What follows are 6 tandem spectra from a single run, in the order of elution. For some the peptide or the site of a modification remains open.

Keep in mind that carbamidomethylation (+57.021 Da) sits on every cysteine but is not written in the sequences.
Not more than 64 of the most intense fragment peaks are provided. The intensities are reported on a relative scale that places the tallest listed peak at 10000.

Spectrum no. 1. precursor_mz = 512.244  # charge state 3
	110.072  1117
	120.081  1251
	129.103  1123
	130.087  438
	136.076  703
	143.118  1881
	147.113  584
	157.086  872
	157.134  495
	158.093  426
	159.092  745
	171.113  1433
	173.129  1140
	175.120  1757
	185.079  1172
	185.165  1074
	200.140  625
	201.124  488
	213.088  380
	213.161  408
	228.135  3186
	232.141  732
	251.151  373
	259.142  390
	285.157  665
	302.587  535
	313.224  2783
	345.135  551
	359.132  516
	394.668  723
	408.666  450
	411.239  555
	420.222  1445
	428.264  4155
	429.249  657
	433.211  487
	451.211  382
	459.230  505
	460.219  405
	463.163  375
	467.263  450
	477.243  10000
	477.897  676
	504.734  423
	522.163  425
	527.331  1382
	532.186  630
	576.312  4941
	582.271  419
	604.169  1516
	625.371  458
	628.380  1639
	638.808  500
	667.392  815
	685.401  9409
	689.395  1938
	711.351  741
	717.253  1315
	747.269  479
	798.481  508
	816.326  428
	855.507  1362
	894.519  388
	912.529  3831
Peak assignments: y1 +R 175.120; y4 +GST 420.222; y5 +G 477.243; y6 +V 576.312; y7 +L 689.395; b6 747.269; y1-NH3 158.093; y2-NH3 259.142; y5-H2O 459.230; y5-NH3 460.219; immonium H 110.072
Possible sequences:
1. SQIHDIVLVGGSTR + an iron(III) ion in place of three protons (+52.911 Da) (site open), 40%

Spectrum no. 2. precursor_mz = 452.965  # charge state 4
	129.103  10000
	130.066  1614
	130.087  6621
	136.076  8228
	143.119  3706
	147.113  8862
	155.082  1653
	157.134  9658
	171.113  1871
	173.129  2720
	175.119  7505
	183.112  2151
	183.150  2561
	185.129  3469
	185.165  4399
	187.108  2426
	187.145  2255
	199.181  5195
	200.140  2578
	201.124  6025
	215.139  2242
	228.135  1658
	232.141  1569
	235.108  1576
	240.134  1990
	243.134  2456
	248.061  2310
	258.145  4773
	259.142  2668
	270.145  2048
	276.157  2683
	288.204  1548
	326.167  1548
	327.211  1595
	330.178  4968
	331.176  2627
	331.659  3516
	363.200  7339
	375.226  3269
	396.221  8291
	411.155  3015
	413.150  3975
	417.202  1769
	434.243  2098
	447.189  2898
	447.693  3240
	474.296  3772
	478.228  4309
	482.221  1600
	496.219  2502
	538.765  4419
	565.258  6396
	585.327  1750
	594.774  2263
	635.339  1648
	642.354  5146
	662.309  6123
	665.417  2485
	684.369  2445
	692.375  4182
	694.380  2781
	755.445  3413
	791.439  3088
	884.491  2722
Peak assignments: none
Possible sequences: not identified

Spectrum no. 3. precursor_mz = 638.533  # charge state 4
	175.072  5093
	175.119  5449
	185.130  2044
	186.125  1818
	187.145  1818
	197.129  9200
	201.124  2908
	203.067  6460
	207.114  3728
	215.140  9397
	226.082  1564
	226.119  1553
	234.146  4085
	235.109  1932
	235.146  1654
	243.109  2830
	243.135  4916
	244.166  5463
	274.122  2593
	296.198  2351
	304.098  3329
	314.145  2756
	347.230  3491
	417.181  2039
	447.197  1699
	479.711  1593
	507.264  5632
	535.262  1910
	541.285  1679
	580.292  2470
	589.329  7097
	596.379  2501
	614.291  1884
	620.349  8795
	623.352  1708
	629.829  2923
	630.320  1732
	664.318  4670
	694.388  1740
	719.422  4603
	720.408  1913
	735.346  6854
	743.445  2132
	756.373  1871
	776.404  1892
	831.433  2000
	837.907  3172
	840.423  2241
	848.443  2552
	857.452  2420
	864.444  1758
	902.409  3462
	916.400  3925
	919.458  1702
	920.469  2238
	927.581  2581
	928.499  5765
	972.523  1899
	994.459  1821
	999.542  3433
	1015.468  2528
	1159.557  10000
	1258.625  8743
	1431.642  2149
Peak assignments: y2 +SK 234.146; y3 +L 347.230; y4 +C 507.264; y5 +L 620.349; y6 +V 719.422; y15(2+) 902.409; b2 +SD 203.067; b9-H2O 1015.468; a2 175.072; int PVV 296.198
Possible sequences:
1. SDPVVSYRETVSEESNVLCLSK, carrying an iron(III) ion in place of three protons (+52.911 Da) at an undetermined site, 40%

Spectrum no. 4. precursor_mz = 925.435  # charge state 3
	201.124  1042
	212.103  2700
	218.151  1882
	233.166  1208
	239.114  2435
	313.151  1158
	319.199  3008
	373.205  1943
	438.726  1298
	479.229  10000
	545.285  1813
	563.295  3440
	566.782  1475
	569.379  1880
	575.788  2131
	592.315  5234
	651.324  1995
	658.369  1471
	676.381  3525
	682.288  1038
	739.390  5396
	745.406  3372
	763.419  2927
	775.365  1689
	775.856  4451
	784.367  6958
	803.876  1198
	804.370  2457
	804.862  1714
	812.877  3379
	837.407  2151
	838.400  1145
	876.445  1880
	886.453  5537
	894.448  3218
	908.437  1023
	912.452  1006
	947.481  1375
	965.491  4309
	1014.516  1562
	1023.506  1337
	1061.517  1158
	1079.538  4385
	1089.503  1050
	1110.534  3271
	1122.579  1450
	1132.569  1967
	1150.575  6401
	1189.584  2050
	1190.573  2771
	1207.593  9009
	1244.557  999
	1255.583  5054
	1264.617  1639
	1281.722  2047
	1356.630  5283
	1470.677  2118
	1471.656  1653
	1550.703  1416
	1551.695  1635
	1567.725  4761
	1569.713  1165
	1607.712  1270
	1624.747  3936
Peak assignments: y2 +AK 218.151; y3 +T 319.199; y4 +C 479.229; y5 +I 592.315; y6 +F 739.390; y7 +F 886.453; y8 +Q 1014.516; y11 +N[Ammonia-loss]GS 1255.583; y12 +T 1356.630; y13 +N 1470.677; y14 +P 1567.725; y14(2+) 784.367; y15 +G 1624.747; y15(2+) 812.877; b2 +HT 239.114; b6 563.295; b7 +L 676.381; b8 +S 763.419; b9 +M 894.448; b10 +A 965.491; b11 +N 1079.538; b12 +A 1150.575; b12(2+) 575.788; b13 +G 1207.593; y2-NH3 201.124; y14-NH3 1550.703; y14-H2O(2+) 775.365; y14-NH3(2+) 775.856; y15-NH3 1607.712; y15-H2O(2+) 803.876; y15-NH3(2+) 804.370; b6-H2O 545.285; b7-H2O 658.369; b8-H2O 745.406; b8-H2O(2+) 373.205; b9-H2O 876.445; b9-H2O(2+) 438.726; b10-H2O 947.481; b11-H2O 1061.517; b12-H2O 1132.569; b12-H2O(2+) 566.782; b13-H2O 1189.584; b13-NH3 1190.573; a12 1122.579; int PN 212.103; int PNT 313.151; y14-NH3 M+1 1551.695
Possible sequences:
1. HTGPGILSMANAGPNTN[Ammonia-loss]GSQFFICTAK, 70%

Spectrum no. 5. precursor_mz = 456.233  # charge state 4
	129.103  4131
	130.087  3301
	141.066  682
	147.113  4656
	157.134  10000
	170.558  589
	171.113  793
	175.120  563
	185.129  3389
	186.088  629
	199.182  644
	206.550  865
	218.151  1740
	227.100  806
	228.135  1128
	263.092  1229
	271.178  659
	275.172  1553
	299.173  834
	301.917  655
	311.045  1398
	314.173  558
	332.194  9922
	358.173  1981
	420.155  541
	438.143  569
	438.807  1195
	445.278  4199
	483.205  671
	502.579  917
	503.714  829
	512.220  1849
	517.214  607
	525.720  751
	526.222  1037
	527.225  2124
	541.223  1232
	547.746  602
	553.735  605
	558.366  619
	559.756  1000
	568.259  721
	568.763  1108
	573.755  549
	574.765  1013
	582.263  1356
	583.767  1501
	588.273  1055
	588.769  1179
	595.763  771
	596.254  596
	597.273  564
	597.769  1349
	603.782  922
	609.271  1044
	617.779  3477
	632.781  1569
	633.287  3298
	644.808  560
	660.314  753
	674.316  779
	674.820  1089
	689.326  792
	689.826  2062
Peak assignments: y1 +K 147.113; y2 +A 218.151; y3 +G 275.172; y4 +G 332.194; y5 +L 445.278; y6 +I 558.366; b2 +AL 185.129; b3 +E 314.173; b10(2+) 597.273; b11(2+) +A 632.781; b12(2+) +I 689.326; y1-H2O 129.103; y1-NH3 130.087; a2 157.134; int LG 171.113; int GGA 186.088; int LGG 228.135; int LGGA 299.173
Possible sequences:
1. ALESPERPFLAILGGAK with an iron(III) ion in place of three protons (+52.911 Da); the site is not settled, 90%
Protein's organism: Homo sapiens

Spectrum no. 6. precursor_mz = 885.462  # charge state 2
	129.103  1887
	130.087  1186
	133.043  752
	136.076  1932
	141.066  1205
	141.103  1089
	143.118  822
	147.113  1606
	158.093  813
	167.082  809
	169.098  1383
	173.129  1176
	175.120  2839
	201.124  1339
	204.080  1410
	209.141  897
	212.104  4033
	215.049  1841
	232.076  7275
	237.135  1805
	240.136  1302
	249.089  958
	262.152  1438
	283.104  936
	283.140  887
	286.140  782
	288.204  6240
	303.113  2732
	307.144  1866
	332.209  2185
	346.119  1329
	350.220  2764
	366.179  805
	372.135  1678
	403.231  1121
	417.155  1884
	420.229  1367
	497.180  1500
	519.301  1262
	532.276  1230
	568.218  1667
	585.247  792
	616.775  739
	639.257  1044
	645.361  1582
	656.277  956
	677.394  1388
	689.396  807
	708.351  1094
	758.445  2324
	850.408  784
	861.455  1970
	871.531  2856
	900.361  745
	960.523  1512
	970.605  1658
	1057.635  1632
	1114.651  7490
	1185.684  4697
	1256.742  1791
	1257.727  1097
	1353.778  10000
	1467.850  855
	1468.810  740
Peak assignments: y1 +R 175.120; y2 +L 288.204; y3 +N[Deamidated] 403.231; y4 +E 532.276; y5 +L 645.361; y6 +L 758.445; y7 +I 871.531; y8 +V 970.605; y9 +S 1057.635; y10 +G 1114.651; y11 +A 1185.684; y12 +A 1256.742; y13 +P 1353.778; y13(2+) 677.394; b2 +AC 232.076; b3 +A 303.113; b4 +N 417.155; b6 +PA 585.247; b7 +A 656.277; y1-NH3 158.093; b5-NH3 497.180; b6-NH3 568.218; b7-NH3 639.257; a2 204.080; int PA-CO 141.103; int PA 169.098; int NP 212.104; int PAA 240.136; int ANP 283.140; int CAN 346.119; immonium C(cam) 133.043
Possible sequences:
1. ACANPAAGSVILLEN[Deamidated]LR, 99%
Backbone bonds with an ion: 15 of 16
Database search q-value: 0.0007
Protein's organism: Homo sapiens

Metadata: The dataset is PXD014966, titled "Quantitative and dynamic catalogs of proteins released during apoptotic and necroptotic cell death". The sample derives from Homo sapiens. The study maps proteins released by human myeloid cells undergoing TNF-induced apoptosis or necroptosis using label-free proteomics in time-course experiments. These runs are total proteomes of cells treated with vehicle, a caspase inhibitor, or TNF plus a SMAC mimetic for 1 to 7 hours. Urea denaturation and sonication, DTT reduction, iodoacetamide alkylation, LysC/trypsin overnight digestion, C18 StageTip cleanup; label-free LC-MS/MS on Orbitrap instruments. Experimental condition: time: 1 h; method: label-free. Digested with trypsin. Peptide fragmentation: HCD.